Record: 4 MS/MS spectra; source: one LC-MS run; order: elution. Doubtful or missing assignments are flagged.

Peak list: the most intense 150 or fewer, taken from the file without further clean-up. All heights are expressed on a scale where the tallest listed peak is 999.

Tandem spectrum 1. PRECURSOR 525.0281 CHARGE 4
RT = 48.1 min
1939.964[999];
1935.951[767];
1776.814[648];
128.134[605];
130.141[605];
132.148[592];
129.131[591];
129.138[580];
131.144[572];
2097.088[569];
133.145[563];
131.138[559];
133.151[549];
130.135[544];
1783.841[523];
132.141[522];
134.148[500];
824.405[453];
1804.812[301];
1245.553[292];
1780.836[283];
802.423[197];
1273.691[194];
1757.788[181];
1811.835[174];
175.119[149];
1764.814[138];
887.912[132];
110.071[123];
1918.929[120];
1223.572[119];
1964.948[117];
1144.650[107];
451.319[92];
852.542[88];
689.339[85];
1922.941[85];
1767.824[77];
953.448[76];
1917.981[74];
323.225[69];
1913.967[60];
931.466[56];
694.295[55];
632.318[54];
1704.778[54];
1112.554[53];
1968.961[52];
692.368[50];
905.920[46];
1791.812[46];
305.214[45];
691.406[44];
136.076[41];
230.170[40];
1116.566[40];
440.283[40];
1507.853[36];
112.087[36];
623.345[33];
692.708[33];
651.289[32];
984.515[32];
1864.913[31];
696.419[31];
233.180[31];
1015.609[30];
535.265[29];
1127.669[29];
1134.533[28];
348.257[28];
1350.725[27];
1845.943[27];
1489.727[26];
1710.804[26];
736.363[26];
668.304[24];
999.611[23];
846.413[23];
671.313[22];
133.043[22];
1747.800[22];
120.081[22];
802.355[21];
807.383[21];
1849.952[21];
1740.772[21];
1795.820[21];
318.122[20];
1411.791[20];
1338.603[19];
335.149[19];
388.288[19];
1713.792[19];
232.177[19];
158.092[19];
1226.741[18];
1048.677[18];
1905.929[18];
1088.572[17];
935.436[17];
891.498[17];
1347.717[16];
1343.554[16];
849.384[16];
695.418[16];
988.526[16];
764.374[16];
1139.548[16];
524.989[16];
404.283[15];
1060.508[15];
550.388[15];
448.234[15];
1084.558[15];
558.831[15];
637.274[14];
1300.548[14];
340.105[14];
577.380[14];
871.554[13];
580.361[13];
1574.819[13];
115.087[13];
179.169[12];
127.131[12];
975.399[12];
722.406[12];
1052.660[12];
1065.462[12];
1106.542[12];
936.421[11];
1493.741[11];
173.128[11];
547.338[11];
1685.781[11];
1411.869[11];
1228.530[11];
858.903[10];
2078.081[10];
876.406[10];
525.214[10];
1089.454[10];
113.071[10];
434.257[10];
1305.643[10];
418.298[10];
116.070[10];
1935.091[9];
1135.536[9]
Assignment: [+304.2071]-K[+304.2071]DYEEIGPSIC[+57.0215]R and a sodium ion in place of a proton (+21.982 Da), position not fixed by the fragments (40%)
Fragment matches: 112.09: immonium R-NH3, 127.13: tag reporter, 128.13: tag reporter, 129.13: tag reporter, 129.14: tag reporter, 130.14: tag reporter, 130.14: tag reporter, 131.14: tag reporter, 131.14: tag reporter, 132.14: tag reporter, 132.15: tag reporter, 133.04: immonium C(cam), 133.15: tag reporter, 133.15: tag reporter, 134.15: tag reporter, 136.08: immonium Y, 158.09: y1-NH3+, 175.12: y1+, 305.21: cleaved tag, 318.12: y2-NH3+, 335.15: y2+, 448.23: y3+, 535.27: y4+, 632.32: y5+, 689.34: y6+, 802.42: y7+, 852.54: b2+, 935.44: y8-H2O+, 936.42: y8-NH3+, 953.45: y8+, 1015.61: b3+, 1065.46: y9-NH3+, 1144.65: b4+, 1228.53: y10-NH3+, 1245.55: y10+, 1343.55: y11-NH3+, 2097.09: p+

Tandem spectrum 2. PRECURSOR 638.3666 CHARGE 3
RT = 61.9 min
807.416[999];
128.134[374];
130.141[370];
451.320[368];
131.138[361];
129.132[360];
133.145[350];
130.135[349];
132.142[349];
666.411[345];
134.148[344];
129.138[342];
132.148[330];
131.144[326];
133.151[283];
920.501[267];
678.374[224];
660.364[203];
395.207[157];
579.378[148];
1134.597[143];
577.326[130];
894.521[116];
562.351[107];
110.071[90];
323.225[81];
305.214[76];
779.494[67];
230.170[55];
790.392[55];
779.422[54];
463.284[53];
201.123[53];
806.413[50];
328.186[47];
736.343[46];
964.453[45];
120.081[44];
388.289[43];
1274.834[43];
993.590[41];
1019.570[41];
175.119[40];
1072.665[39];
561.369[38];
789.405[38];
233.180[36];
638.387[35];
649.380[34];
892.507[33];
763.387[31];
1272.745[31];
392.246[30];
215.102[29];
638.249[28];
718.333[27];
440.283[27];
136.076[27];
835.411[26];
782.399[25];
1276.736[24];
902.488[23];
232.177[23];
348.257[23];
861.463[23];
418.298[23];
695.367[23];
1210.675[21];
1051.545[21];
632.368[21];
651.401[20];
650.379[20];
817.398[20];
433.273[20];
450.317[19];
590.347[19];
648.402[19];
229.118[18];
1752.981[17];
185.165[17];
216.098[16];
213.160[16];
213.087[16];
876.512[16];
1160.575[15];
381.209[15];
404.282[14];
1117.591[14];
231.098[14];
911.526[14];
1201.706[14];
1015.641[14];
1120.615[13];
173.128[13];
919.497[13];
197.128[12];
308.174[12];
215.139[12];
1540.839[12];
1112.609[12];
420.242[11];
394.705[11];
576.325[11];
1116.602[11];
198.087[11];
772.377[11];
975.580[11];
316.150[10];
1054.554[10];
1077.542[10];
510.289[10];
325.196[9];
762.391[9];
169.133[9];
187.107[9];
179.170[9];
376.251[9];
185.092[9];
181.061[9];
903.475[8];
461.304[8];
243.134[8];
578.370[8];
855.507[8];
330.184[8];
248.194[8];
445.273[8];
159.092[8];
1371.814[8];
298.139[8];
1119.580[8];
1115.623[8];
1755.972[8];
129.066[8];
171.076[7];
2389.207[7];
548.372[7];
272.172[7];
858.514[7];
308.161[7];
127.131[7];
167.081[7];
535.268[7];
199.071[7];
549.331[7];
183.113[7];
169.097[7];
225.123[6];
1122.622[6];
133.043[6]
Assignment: [+304.2071]-SANTEIVDLSQK[+304.2071] (99%)
Chemical formula: C70[13C]14H143N17[15N]4O28 | Bond coverage: 11 of 11 | Protein's organism: Rattus norvegicus | Specificity: one end was not made by the enzyme
Fragment matches: 127.13: tag reporter, 128.13: tag reporter, 129.13: tag reporter, 129.14: tag reporter, 130.14: tag reporter, 130.14: tag reporter, 131.14: tag reporter, 131.14: tag reporter, 132.14: tag reporter, 132.15: tag reporter, 133.15: tag reporter, 133.15: tag reporter, 134.15: tag reporter, 173.13: LS-CO internal, 183.11: LS-H2O internal, 185.17: IV-CO internal, 187.11: VD-CO internal, 198.09: NT-H2O internal, 201.12: LS internal, 213.09: TE-H2O internal, 213.16: IV internal, 215.10: VD internal, 215.14: EI-CO internal, 216.10: NT internal, 225.12: EI-H2O internal, 229.12: DL internal, 231.10: TE internal, 243.13: EI internal, 298.14: DLS-H2O internal, 305.21: cleaved tag, 316.15: DLS internal, 325.20: y3-NH3++, 328.19: IVD internal, 392.25: b1+, 445.27: b2-H2O+, 451.32: y1+, 463.28: b2+, 549.33: a3+, 561.37: y2-H2O+, 562.35: y2-NH3+, 577.33: b3+, 579.38: y2+, 632.37: p-H2O+++, 648.40: y3-H2O+, 649.38: y3-NH3+, 650.38: a4+, 660.36: b4-H2O+, 666.41: y3+, 678.37: b4+, 779.42: a5+, 779.49: y4+, 789.41: b5-H2O+, 790.39: b5-NH3+, 807.42: b5+, 876.51: y5-H2O+, 892.51: a6+, 894.52: y5+, 902.49: b6-H2O+, 903.48: b6-NH3+, 920.50: b6+, 975.58: y6-H2O+, 993.59: y6+, 1019.57: b7+, 1134.60: b8+

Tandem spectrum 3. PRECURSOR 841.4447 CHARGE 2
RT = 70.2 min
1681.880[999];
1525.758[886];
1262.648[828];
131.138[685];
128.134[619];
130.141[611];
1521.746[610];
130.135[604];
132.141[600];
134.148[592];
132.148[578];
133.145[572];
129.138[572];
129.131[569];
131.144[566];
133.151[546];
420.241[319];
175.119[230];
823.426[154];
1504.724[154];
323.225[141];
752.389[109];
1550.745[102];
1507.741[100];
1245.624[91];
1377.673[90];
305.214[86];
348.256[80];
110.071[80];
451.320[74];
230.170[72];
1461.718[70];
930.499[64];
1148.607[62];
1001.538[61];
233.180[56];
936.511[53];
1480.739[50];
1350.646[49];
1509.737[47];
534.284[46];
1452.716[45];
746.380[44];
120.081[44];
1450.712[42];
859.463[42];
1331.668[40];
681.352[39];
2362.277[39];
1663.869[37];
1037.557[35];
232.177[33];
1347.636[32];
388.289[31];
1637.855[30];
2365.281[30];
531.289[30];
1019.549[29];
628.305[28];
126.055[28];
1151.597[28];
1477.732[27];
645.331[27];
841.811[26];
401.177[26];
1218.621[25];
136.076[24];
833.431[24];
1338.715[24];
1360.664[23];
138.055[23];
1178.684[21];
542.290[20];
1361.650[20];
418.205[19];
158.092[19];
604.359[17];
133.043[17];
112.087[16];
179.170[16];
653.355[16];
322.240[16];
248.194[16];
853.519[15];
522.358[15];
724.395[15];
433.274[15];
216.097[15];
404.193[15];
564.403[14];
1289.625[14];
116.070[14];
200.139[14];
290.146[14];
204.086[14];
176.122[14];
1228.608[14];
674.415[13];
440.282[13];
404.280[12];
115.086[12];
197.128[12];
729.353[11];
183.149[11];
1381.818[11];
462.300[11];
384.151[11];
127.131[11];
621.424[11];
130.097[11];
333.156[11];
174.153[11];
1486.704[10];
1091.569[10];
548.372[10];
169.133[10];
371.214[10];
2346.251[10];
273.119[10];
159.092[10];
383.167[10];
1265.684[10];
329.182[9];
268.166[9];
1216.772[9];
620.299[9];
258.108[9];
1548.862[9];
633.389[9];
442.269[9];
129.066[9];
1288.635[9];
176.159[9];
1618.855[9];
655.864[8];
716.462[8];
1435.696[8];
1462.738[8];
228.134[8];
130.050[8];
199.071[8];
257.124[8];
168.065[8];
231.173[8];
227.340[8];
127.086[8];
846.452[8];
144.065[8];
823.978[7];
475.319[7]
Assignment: [+304.2071]-N[+0.9840]NFAALTNLQDR (99%)
Chemical formula: C66[13C]7H117N19[15N]2O24 | Bond coverage: 11 of 11
Fragment matches: 112.09: immonium R-NH3, 120.08: immonium F, 127.13: tag reporter, 128.13: tag reporter, 129.13: tag reporter, 129.14: tag reporter, 130.14: tag reporter, 130.14: tag reporter, 131.14: tag reporter, 131.14: tag reporter, 132.14: tag reporter, 132.15: tag reporter, 133.15: tag reporter, 133.15: tag reporter, 134.15: tag reporter, 158.09: y1-NH3+, 175.12: y1+, 176.12: y1+ 13C, 273.12: y2-NH3+, 290.15: y2+, 305.21: cleaved tag, 329.18: LTN internal, 333.16: NFA internal, 401.18: y3-NH3+, 404.19: NFAA internal, 418.21: y3+, 420.24: b1+, 442.27: LTNL internal, 531.29: y4+, 534.28: b2+, 628.31: y5-NH3+, 645.33: y5+, 653.36: a3+, 681.35: b3+, 724.40: a4+, 729.35: y6-NH3+, 746.38: y6+, 752.39: b4+, 823.43: b5+, 859.46: y7+, 930.50: y8+, 936.51: b6+, 1001.54: y9+, 1019.55: b7-H2O+, 1037.56: b7+, 1148.61: y10+, 1151.60: b8+, 1245.62: y11-NH3+, 1262.65: y11+, 1681.88: p+

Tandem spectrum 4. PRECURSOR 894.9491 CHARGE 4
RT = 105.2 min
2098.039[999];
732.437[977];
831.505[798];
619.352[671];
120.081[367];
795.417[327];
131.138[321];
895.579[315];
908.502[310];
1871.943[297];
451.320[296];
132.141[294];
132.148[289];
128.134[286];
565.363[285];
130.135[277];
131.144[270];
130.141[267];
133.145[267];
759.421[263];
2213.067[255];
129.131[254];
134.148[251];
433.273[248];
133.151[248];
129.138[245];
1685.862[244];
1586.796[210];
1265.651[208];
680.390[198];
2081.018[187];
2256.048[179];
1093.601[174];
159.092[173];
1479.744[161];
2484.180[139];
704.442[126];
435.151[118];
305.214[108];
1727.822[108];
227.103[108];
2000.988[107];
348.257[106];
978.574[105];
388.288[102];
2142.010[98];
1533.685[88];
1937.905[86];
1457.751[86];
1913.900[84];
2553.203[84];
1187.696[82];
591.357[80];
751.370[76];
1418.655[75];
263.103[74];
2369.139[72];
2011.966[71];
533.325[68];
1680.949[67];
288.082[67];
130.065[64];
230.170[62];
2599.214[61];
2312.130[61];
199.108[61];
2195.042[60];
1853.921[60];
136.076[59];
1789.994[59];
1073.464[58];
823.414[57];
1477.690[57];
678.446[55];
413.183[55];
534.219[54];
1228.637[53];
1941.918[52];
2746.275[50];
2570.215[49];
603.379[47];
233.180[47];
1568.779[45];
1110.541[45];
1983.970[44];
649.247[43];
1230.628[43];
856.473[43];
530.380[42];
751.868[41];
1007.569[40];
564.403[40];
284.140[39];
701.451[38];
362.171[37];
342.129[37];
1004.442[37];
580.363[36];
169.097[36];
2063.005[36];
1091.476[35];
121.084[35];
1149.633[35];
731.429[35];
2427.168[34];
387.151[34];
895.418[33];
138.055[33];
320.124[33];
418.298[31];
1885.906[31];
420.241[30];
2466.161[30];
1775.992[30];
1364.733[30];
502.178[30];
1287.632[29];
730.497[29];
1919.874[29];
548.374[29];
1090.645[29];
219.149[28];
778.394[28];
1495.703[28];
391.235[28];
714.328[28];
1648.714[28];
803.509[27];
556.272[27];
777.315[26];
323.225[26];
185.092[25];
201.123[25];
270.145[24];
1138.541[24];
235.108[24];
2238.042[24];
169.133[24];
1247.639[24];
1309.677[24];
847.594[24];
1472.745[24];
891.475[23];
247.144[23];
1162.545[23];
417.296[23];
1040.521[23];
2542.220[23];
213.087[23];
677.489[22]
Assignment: [+304.2071]-QWIVFDGDVDPEWVENLNSVLDDNK[+304.2071] + a sodium ion in place of a proton (+21.982 Da) (site open) (90%)
Fragment matches: 120.08: immonium F, 121.08: immonium F 13C, 128.13: tag reporter, 129.13: tag reporter, 129.14: tag reporter, 130.14: tag reporter, 130.14: tag reporter, 131.14: tag reporter, 131.14: tag reporter, 132.14: tag reporter, 132.15: tag reporter, 133.15: tag reporter, 133.15: tag reporter, 134.15: tag reporter, 159.09: immonium W, 185.09: DP-CO internal, 199.11: PE-CO internal, 213.09: DP internal, 219.15: VF-CO internal, 227.10: PE internal, 235.11: FD-CO internal, 247.14: VF internal, 263.10: FD internal, 288.08: DGD internal, 305.21: cleaved tag, 320.12: FDG internal, 342.13: DPE internal, 362.17: VFD internal, 387.15: DGDV internal, 413.18: PEW internal, 433.27: b1+, 435.15: FDGD internal, 451.32: y1+, 565.36: y2+, 591.36: a2+, 619.35: b2+, 680.39: y3+, 704.44: a3+, 732.44: b3+, 777.32: PEWVE[+21.9819]N internal, 778.39: y4-NH3+, 795.42: y4+, 803.51: a4+, 831.51: b4+, 891.48: y5-NH3+, 908.50: y5+, 978.57: b5+, 1007.57: y6+, 1040.52: y15-H2O++, 1093.60: b6+, 1247.64: b8-H2O+, 1265.65: b8+, 1479.74: b10+, 1568.78: y11-H2O+, 1586.80: y11+, 1685.86: y12+, 1853.92: y13-H2O+, 1871.94: y13+, 1983.97: y14-NH3+, 2000.99: y14+, 2081.02: y15-NH3+, 2098.04: y15+, 2142.01: b15+, 2195.04: y16-H2O+, 2213.07: y16+, 2238.04: b16-H2O+, 2256.05: b16+, 2312.13: y17+, 2369.14: b17+, 2427.17: y18+, 2466.16: b18-NH3+, 2484.18: y19+, 2542.22: a19+, 2553.20: b19-NH3+, 2570.22: b19+, 2599.21: y20+, 2746.28: y21+

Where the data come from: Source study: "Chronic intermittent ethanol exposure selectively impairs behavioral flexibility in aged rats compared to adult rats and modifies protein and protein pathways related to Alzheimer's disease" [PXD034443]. The sample was obtained from Rattus norvegicus. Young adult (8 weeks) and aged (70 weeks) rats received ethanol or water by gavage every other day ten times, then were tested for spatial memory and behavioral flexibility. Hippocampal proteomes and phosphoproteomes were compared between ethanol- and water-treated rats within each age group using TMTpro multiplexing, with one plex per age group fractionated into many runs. Sample conditions: material: hippocampus; time: aged (70 weeks old at start); tmt mix: ethanol gavage and water gavage rats; fraction: 23. Protein digestion was performed with trypsin. Analysis was carried out on Q Exactive HF.